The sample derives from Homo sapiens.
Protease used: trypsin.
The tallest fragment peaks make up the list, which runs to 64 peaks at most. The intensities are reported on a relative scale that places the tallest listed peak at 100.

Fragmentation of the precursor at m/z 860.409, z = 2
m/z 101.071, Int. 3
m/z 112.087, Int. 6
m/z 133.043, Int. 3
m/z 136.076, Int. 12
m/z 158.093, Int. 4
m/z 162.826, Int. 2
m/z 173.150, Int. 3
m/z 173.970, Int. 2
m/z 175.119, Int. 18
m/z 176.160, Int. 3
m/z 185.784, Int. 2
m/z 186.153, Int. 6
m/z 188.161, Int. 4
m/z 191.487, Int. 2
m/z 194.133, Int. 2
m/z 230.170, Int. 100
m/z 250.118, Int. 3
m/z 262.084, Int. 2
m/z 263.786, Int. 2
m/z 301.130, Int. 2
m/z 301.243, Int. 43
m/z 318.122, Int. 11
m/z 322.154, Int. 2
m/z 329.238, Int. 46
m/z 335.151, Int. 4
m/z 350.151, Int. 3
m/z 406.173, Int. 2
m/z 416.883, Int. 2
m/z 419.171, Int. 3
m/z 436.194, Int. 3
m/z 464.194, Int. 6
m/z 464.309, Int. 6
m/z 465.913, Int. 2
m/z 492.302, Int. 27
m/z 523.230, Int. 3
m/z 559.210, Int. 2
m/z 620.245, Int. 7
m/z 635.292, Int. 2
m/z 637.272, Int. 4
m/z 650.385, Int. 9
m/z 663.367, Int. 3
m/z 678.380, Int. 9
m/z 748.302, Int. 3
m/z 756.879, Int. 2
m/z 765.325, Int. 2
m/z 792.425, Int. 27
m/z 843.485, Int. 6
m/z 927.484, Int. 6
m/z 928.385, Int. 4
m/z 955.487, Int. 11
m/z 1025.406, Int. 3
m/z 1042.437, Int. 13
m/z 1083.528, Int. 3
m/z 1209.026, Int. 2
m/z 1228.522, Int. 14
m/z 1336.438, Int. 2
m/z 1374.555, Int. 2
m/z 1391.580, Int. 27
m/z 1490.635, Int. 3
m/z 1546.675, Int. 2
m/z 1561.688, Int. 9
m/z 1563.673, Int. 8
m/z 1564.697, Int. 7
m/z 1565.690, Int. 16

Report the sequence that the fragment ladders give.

Converting the precursor at m/z 860.409 (2+) to neutral mass gives 1718.803 Da.

Series: y; read from: C-terminus; start: water plus a proton (19.018):
y1 175.119: +156.101 = R
y2 335.151: +160.032 = C(+57.02)
y3 436.194: +101.043 = T
y4 523.230: +87.036 = S
y5 637.272: +114.042 = N
y6 765.325: +128.053 = Q
y7 928.385: +163.060 = Y
y8 1042.437: +114.052 = N
y9 1228.522: +186.085 = W
y10 1391.580: +163.058 = Y
MH+ exceeds the last y ion by 328.23, corresponding to V with the terminal +229.16

b ladder, read from the N-terminal end, beginning with a proton (1.007):
b1 329.238: +328.231 = V with the terminal +229.16
b2 492.302: +163.064 = Y
b3 678.380: +186.078 = W
b4 792.425: +114.045 = N
b5 955.487: +163.062 = Y

Match = (tmt)-VYWNYQNSTC(cam)R, mass (calc.) = 1718.804 Da.

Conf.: 99%
Peaks accounted for: 175.119 is y1 | 335.151 is y2 | 436.194 is y3 | 523.230 is y4 | 637.272 is y5 | 765.325 is y6 | 928.385 is y7 | 1042.437 is y8 | 1228.522 is y9 | 1391.580 is y10 | 329.238 is b1 | 492.302 is b2 | 678.380 is b3 | 792.425 is b4 | 955.487 is b5 | 158.093 is y1-NH3 | 318.122 is y2-NH3 | 419.171 is y3-NH3 | 620.245 is y5-NH3 | 748.302 is y6-NH3 | 1025.406 is y8-NH3 | 1374.555 is y10-NH3 | 301.243 is a1 | 464.309 is a2 | 650.385 is a3 | 262.084 is internal-TC(cam) | 301.130 is internal-WN | 322.154 is internal-YW-CO | 350.151 is internal-YW | 406.173 is internal-NYQ | 464.194 is internal-YWN | 101.071 is immonium Q | 112.087 is immonium R-NH3 | 133.043 is immonium C(cam) | 136.076 is immonium Y | 230.170 is tag ion